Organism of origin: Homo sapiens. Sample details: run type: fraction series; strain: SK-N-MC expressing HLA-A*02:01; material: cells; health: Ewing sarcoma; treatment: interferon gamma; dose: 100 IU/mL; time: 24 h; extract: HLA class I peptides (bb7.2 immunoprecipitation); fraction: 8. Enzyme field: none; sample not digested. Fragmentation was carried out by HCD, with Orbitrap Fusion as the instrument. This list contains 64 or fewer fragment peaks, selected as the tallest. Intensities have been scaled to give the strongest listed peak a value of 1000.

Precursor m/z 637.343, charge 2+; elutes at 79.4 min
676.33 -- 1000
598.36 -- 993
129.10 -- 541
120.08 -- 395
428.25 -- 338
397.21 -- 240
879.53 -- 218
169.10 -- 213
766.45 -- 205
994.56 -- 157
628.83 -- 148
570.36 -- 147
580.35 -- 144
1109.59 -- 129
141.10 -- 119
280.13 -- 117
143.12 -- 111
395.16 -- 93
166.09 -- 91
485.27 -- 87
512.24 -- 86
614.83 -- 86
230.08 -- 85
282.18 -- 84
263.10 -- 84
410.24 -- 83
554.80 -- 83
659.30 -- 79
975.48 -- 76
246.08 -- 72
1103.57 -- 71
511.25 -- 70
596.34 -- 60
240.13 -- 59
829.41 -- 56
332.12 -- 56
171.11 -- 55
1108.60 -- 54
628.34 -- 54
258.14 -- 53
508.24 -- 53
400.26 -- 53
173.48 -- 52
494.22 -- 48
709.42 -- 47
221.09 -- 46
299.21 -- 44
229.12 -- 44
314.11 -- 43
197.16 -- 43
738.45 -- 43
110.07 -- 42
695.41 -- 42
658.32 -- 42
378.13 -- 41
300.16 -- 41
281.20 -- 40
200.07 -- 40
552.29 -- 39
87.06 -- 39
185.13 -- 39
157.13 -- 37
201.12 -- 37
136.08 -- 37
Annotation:
166.09 → y1
280.13 → y2
395.16 → y3
508.24 → y4
676.33 → y6
975.48 → y9
1103.57 → y10
552.29 → y10^2
171.11 → b2
299.21 → b3
428.25 → b4
485.27 → b5
598.36 → b6
695.41 → b7
766.45 → b8
879.53 → b9
994.56 → b10
1108.60 → b11
554.80 → b11^2
263.10 → y2-NH3
378.13 → y3-NH3
658.32 → y6-H2O
659.30 → y6-NH3
829.41 → y8-NH3
281.20 → b3-H2O
282.18 → b3-NH3
410.24 → b4-H2O
580.35 → b6-H2O
143.12 → a2
400.26 → a4
570.36 → a6
738.45 → a8
628.34 → parent-H2O^2
628.83 → parent-NH3^2
141.10 → internal-PA-CO
157.13 → internal-AL-CO
169.10 → internal-PA
185.13 → internal-AL
201.12 → internal-LD-CO
229.12 → internal-LD
230.08 → internal-DN
240.13 → internal-KE-H2O
258.14 → internal-KE
300.16 → internal-EGI
397.21 → internal-EGIP
511.25 → internal-PALDN
87.06 → N immonium
120.08 → F immonium
Assignment: GLKEGIPALDNF (99%)
Modifications: none
Molecular formula: C58H92N14O18
Bonds covered: 10 of 11